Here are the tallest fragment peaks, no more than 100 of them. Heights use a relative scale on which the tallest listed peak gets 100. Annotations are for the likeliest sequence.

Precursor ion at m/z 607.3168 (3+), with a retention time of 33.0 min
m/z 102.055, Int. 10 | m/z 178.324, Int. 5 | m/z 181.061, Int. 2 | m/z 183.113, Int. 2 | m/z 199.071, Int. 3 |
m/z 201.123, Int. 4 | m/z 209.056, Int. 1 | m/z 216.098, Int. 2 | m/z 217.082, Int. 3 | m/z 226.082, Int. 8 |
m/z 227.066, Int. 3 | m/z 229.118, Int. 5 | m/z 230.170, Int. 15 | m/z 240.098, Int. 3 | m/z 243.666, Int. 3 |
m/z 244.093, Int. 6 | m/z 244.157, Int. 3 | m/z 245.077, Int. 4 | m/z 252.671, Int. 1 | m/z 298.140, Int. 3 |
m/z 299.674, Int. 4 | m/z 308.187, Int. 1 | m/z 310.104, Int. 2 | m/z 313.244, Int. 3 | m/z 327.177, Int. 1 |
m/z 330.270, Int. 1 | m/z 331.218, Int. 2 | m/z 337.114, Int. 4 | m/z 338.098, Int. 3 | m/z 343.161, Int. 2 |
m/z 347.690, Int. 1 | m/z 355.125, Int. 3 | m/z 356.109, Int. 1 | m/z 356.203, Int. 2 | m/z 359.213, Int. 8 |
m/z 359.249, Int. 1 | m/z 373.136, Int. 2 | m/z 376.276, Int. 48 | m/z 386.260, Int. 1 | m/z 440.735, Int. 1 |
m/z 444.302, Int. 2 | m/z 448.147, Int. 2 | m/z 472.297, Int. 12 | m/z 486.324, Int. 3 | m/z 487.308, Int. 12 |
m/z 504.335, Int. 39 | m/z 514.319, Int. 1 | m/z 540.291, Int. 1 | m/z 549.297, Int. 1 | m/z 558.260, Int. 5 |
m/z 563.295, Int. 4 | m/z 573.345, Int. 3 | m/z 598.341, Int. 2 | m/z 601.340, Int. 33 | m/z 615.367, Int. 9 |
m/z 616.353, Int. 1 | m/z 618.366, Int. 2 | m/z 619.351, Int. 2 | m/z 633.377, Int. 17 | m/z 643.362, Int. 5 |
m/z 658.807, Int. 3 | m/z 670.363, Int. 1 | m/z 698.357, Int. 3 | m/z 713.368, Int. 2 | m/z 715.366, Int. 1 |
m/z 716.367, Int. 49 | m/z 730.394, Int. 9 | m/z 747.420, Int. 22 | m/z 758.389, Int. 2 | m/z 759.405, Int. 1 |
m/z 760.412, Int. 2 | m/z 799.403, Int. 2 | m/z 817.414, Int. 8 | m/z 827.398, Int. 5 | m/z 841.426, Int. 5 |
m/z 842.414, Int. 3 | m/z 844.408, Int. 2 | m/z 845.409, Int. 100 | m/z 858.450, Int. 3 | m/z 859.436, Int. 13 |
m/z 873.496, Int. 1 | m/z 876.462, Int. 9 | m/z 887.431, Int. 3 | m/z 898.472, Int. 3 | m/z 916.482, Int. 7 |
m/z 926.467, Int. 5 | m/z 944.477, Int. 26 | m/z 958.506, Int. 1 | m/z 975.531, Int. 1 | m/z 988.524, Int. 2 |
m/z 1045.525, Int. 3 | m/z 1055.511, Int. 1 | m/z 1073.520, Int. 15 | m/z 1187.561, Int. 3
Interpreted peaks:
m/z 376.276: y1
m/z 504.335: y2
m/z 252.671: y2²⁺
m/z 633.377: y3
m/z 747.420: y4
m/z 876.462: y5
m/z 975.531: y6
m/z 359.213: b1
m/z 472.297: b2
m/z 601.340: b3
m/z 716.367: b4
m/z 845.409: b5
m/z 944.477: b6
m/z 1073.520: b7
m/z 1187.561: b8
m/z 359.249: y1-NH3
m/z 486.324: y2-H2O
m/z 487.308: y2-NH3
m/z 244.157: y2-NH3²⁺
m/z 615.367: y3-H2O
m/z 616.353: y3-NH3
m/z 308.187: y3-H2O²⁺
m/z 730.394: y4-NH3
m/z 858.450: y5-H2O
m/z 859.436: y5-NH3
m/z 958.506: y6-NH3
m/z 698.357: b4-H2O
m/z 827.398: b5-H2O
m/z 926.467: b6-H2O
m/z 1055.511: b7-H2O
m/z 331.218: a1
m/z 444.302: a2
m/z 573.345: a3
m/z 817.414: a5
m/z 916.482: a6
m/z 1045.525: a7
m/z 201.123: internal EV-CO
m/z 216.098: internal EN-CO
m/z 217.082: internal EN(+0.98)-CO
m/z 226.082: internal EN-H2O
m/z 227.066: internal EN(+0.98)-H2O
m/z 229.118: internal EV
m/z 244.093: internal EN
m/z 245.077: internal EN(+0.98)
m/z 343.161: internal VEN
m/z 355.125: internal ENE-H2O
m/z 373.136: internal ENE
m/z 102.055: imm. E
m/z 230.170: intact tag
Proposed peptide: (+229.16)-ELEN(+0.98)EVENEQK(+229.16) (99%)
Molecular formula: C71[13C]8H128N16[15N]2O30
Share of listed intensity explained: 84%
Precursor neutral mass: 1818.929 Da
Order taken from the database: none

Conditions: Species sampled: Mus musculus. The sample: strain: C57BL/6J; material: quadriceps muscle; extract: TiO2 phosphopeptide enrichment (acetyl-lysine flow-through); sex: male; mixed groups: young, aged, aged + Corylin, pooled reference. The protein sample was treated with trypsin for digestion. Acquired on Orbitrap Fusion Lumos.